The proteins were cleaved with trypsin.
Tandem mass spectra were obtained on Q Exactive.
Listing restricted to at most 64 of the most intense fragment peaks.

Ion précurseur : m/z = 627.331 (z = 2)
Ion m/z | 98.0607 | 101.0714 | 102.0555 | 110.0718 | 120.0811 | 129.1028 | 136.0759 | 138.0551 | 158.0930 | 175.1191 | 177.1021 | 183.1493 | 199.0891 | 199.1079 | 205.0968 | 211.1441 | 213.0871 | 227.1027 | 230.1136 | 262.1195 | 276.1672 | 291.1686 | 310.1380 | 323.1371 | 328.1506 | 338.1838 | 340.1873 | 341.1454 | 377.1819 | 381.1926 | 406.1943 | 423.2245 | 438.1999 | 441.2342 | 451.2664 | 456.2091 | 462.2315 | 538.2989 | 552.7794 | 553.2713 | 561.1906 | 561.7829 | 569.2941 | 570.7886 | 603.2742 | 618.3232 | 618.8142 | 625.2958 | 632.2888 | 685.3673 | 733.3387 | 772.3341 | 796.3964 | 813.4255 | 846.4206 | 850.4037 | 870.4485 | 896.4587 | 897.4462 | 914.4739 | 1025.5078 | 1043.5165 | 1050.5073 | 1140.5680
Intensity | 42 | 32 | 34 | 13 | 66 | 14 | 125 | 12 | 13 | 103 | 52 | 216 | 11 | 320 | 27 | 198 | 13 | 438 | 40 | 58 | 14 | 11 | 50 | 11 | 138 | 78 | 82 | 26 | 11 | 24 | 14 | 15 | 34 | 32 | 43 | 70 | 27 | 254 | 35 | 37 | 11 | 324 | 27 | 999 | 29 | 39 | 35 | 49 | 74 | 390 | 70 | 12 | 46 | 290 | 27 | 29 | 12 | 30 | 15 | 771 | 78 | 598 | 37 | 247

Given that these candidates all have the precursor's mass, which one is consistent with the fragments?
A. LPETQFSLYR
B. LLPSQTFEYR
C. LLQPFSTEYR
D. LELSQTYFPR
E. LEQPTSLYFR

Answer: A, LPETQFSLYR. Compare the matched b and y ions: 14 for A, 4 for B, 5 for C, 4 for D and 5 for E.

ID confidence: 99%
Ion assignments: Imm-Q = 101.0714, Imm-E = 102.0555, Imm-F = 120.0811, Imm-Y = 136.0759, y1-NH3 = 158.0930, y1 = 175.1191, a2 = 183.1493, internal-PE-CO = 199.1079, b2 = 211.1441, internal-PE = 227.1027, internal-TQ = 230.1136, internal-PET-H2O = 310.1380, internal-PET = 328.1506, y2 = 338.1838, b3 = 340.1873, internal-TQF = 377.1819, b4-H2O = 423.2245, b4 = 441.2342, y3 = 451.2664, internal-PETQ = 456.2091, y4 = 538.2989, y9-H2O++ = 561.7829, b5 = 569.2941, y9++ = 570.7886, internal-PETQF = 603.2742, prec-H2O++ = 618.3232, prec-NH3++ = 618.8142, y5 = 685.3673, y6-NH3 = 796.3964, y6 = 813.4255, y7-H2O = 896.4587, y7-NH3 = 897.4462, y7 = 914.4739, y8-H2O = 1025.5078, y8 = 1043.5165, y9 = 1140.5680
Probably co-isolated: GFGFITPEDGSK/2 at m/z 627.80, with b2 = 205.0968, b3 = 262.1195, y3 = 291.1686, y4 = 406.1943, y6 = 632.2888, y7 = 733.3387, y8 = 846.4206, y10 = 1050.5073